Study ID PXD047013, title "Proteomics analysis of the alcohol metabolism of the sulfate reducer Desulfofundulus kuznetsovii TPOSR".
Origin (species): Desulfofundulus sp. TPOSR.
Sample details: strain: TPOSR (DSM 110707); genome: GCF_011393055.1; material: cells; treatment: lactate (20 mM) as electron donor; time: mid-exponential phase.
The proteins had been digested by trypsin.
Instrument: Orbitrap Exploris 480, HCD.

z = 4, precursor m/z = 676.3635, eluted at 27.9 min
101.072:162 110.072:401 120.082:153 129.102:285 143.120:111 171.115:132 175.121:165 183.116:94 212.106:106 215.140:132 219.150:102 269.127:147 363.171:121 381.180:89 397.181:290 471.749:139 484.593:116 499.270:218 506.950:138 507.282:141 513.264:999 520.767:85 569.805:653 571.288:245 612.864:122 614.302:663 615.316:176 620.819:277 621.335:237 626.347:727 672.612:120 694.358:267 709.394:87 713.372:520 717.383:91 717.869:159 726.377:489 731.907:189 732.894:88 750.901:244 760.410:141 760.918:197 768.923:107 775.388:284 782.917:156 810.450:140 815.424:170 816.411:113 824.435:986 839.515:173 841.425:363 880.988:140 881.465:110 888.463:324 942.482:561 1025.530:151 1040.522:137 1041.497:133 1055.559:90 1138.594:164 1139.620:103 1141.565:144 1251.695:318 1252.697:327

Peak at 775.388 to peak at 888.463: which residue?
It works out to 113.075, which fits leucine or isoleucine (L/I) (residue mass 113.084).

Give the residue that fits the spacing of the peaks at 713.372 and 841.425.
The gap comes to 128.053. The residue that fits is glutamine (Q), residue mass 128.059.

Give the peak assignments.
* 175.121 = y1 +R
* 614.302 = y5
* 713.372 = y6 +V
* 841.425 = y7 +Q
* 942.482 = y8 +T
* 471.749 = y8 2+
* 1055.559 = y9 +I
* 620.819 = y11 2+ +GQ
* 726.377 = y13 2+ +PN
* 484.593 = y13 3+
* 782.917 = y14 2+ +I
* 775.388 = b7
* 888.463 = b8 +L
* 1025.530 = b9 +H
* 513.264 = b9 2+
* 1138.594 = b10 +I
* 569.805 = b10 2+
* 1251.695 = b11 +I
* 626.347 = b11 2+
* 731.907 = b13 2+ +PN
* 760.410 = b14 2+ +G
* 507.282 = b14 3+
* 824.435 = b15 2+ +Q
* 880.988 = b16 2+ +I
* 621.335 = b17 3+ +T
* 717.383 = y13-H2O 2+
* 717.869 = y13-NH3 2+
* 571.288 = b5-H2O
* 815.424 = b15-H2O 2+
* 212.106 = internal PN
* 215.140 = internal IT
* 269.127 = internal PNG
* 101.072 = Imm-Q
* 110.072 = Imm-H
* 120.082 = Imm-F
* 760.918 = b14 2+ M+1
* 1252.697 = b11 M+1

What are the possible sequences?
LRDFGGELHIIPNGQITQVTNHSR
ID confidence: 0.99

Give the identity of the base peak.
m/z 513.264, ion b9 2+, the first 9 residues (LRDFGGELH), charge 2+.

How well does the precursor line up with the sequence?
The m/z calculates to 676.3585, so the error is +7.4 ppm.

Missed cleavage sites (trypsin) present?
Missed cleavage count: 1; located after R2.